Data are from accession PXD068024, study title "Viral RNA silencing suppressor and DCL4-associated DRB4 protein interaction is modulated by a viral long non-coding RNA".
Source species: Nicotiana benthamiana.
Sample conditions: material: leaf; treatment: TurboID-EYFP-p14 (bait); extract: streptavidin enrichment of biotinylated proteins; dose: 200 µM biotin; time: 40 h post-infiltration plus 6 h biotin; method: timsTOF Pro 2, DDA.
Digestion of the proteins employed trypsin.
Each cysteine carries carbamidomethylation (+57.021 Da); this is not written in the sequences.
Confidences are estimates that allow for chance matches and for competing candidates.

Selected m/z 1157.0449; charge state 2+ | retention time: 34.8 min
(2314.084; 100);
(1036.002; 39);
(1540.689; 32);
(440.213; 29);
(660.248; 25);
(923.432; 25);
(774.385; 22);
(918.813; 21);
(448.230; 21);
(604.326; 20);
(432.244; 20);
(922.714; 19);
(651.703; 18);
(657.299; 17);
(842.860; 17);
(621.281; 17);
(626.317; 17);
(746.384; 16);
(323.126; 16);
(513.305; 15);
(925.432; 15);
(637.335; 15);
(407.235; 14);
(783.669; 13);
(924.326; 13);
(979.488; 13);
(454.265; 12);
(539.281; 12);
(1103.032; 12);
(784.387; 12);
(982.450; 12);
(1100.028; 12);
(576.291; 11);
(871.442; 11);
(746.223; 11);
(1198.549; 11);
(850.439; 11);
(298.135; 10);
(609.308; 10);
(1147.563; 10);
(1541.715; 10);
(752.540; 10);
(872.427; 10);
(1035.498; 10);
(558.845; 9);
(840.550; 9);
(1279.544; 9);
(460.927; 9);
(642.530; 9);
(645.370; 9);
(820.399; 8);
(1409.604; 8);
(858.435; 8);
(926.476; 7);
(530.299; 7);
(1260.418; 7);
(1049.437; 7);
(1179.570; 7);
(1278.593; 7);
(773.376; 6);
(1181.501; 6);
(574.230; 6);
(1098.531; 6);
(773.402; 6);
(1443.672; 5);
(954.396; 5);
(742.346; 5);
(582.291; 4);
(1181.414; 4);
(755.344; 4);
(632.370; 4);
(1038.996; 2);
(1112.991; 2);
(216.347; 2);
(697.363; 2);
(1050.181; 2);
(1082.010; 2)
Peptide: NEPVVSFPEESEVSFSTSDVK - 90%
Elemental formula: C101H153N23O39
Monoisotopic mass: 2312.0696 Da
Error: +2.4 ppm
Cleavages seen: 8 of 20
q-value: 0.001
Fragment ions: y(14) (1540.689) | b(4) (440.213) | b(6) (626.317) | b(5) (539.281) | b(9)-17 (982.450) | y(20)^2 (1100.028) | b(11)-17 (1198.549) | y(19)^2 (1035.498) | b(7) (773.376) | y(10) (1098.531) | b(13) (1443.672)